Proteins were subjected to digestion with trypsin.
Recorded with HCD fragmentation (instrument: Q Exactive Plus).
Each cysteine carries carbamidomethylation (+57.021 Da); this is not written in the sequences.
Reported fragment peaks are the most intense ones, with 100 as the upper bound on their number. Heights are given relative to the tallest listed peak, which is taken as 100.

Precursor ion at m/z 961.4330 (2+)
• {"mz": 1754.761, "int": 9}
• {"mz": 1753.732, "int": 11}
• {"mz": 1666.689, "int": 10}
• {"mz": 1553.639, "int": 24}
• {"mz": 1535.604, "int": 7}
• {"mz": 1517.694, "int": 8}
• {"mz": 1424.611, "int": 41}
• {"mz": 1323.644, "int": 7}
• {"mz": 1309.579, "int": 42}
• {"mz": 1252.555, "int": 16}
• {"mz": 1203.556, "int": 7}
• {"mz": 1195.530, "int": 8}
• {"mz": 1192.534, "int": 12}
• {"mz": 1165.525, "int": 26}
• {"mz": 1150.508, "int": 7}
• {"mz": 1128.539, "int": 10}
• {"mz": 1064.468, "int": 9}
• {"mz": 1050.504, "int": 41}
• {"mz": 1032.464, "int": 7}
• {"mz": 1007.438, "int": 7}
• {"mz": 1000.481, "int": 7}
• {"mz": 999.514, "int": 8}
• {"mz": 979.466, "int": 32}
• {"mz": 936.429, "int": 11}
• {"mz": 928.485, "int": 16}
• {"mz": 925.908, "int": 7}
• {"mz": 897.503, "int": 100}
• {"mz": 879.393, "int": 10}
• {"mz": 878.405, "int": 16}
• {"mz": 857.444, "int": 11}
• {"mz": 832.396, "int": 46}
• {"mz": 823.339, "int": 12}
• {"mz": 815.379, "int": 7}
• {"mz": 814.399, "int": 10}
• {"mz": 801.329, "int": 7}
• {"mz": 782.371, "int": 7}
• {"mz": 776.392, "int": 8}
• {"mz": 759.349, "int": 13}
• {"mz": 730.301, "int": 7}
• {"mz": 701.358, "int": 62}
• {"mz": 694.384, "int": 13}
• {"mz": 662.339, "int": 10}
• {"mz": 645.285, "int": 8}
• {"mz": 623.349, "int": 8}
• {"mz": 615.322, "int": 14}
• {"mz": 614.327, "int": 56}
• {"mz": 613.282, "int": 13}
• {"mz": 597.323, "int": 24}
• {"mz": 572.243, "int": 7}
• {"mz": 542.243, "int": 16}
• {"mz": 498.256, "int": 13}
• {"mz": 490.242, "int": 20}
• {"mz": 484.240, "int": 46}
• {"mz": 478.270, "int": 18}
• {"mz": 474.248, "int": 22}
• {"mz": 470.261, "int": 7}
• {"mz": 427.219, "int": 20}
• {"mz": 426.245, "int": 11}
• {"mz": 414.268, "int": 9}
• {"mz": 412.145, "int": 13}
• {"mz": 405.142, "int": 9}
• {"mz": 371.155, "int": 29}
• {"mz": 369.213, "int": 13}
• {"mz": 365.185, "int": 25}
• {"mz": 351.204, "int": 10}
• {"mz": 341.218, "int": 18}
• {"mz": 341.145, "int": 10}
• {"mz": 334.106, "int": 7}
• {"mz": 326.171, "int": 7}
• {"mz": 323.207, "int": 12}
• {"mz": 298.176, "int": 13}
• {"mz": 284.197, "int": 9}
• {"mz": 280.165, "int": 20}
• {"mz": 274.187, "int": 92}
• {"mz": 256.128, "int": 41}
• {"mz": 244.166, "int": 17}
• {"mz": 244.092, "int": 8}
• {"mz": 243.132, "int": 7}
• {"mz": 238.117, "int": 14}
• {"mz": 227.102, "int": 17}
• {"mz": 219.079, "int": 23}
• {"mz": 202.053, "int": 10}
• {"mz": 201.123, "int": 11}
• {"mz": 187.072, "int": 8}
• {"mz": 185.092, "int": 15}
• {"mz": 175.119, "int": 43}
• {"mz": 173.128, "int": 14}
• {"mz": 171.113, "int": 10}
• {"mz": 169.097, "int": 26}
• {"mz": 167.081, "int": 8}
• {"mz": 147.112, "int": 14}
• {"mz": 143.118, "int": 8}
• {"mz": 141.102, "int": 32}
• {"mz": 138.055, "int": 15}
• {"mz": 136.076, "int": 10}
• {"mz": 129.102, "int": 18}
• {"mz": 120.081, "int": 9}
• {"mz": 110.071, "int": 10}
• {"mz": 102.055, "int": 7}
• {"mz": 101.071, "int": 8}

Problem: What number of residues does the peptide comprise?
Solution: 18 residues in total.

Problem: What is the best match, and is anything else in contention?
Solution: APSLEDGSDAFMSPQDVR
Assignment confidence: 99%
Could also be: nothing close

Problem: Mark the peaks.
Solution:
274.187,y2
701.358,y6
614.327,y5
832.396,y7
175.119,y1
1309.579,y12
256.128,b3
1050.504,y9
1424.611,y13
141.102,a2
979.466,y8
1165.525,y10
169.097,b2
1553.639,y14
219.079,internal-MS
427.219,internal-PSLE
280.165,internal-PSL-H2O
341.218,a4
542.243,internal-PSLED
1252.555,y11
185.092,internal-PS
173.128,internal-SL-CO
238.117,b3-H2O
498.256,b5
298.176,internal-PSL
369.213,b4
613.282,b6
201.123,internal-SL
351.204,b4-H2O
341.145,internal-PQD
120.081,Imm-F
101.071,Imm-Q
167.081,internal-PS-H2O
244.092,internal-QD
187.072,internal-DA
815.379,y7-NH3
470.261,a5
925.908,y17(2+)
243.132,internal-LE
102.055,Imm-E

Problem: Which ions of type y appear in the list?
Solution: y1, y2, y5, y6, y7, y8, y9, y10, y11, y12, y13, y14 and y17.

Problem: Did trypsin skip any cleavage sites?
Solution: No missed cleavages.

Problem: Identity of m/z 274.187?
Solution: m/z 274.187 represents y2, namely the last 2 residues (VR), charge 1+.